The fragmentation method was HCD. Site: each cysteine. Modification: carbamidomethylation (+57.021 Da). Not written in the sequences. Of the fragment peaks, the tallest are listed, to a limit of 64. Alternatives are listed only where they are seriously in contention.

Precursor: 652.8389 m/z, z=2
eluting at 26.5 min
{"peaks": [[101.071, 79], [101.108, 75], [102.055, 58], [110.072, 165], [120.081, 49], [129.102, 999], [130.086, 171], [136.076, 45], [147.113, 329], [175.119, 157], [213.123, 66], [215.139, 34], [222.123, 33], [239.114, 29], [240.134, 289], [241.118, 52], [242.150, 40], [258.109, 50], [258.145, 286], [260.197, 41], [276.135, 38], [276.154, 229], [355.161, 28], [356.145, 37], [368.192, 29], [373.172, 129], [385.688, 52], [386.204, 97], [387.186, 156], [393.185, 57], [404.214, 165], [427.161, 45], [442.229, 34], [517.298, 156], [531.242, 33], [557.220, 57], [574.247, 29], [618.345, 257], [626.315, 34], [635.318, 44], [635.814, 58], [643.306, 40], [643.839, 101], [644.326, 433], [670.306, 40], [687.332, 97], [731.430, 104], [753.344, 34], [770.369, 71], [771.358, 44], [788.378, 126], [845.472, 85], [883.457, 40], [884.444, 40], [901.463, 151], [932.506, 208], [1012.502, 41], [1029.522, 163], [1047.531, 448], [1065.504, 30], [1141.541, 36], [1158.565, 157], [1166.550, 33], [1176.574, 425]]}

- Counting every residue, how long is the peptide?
  The peptide has 11 residues.

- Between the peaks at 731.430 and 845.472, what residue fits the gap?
  The step is 114.042; asparagine (N) has residue mass 114.043 and matches it.

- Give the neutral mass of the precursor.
  Neutral mass: 1303.663 Da; formula: (m/z − 1.00728) × 2.

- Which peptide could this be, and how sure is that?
  1. KEDSNLTLQEK 99%

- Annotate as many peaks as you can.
  101.071 → immonium Q
101.108 → a(1)
102.055 → immonium E
129.102 → y(1)-H2O
130.086 → y(1)-NH3
147.113 → y(1)
215.139 → int. LT
240.134 → b(2)-H2O
241.118 → b(2)-NH3
242.150 → int. LQ
258.109 → int. QE
258.145 → b(2)
276.154 → y(2)
355.161 → b(3)-H2O
356.145 → b(3)-NH3
373.172 → b(3)
385.688 → b(7)-H2O^2
386.204 → y(3)-H2O
387.186 → y(3)-NH3
404.214 → y(3)
442.229 → b(8)-H2O^2
517.298 → y(4)
557.220 → b(5)-NH3
574.247 → b(5)
618.345 → y(5)
643.839 → parent-H2O^2
644.326 → parent-NH3^2
670.306 → b(6)-NH3
687.332 → b(6)
731.430 → y(6)
770.369 → b(7)-H2O
771.358 → b(7)-NH3
788.378 → b(7)
845.472 → y(7)
883.457 → b(8)-H2O
884.444 → b(8)-NH3
901.463 → b(8)
932.506 → y(8)
1012.502 → b(9)-NH3
1029.522 → b(9)
1047.531 → y(9)
1141.541 → b(10)-NH3
1158.565 → b(10)
1176.574 → y(10)

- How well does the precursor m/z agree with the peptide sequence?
  The mass error is +1.0 ppm, as the calculated m/z is 652.8383.

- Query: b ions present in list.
  b2, b3, b5, b6, b7, b8, b9 and b10.

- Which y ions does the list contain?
  y1, y2, y3, y4, y5, y6, y7, y8, y9 and y10.

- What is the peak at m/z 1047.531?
  The m/z 1047.531 peak is y(9), meaning the last 9 residues (DSNLTLQEK), charge 1+.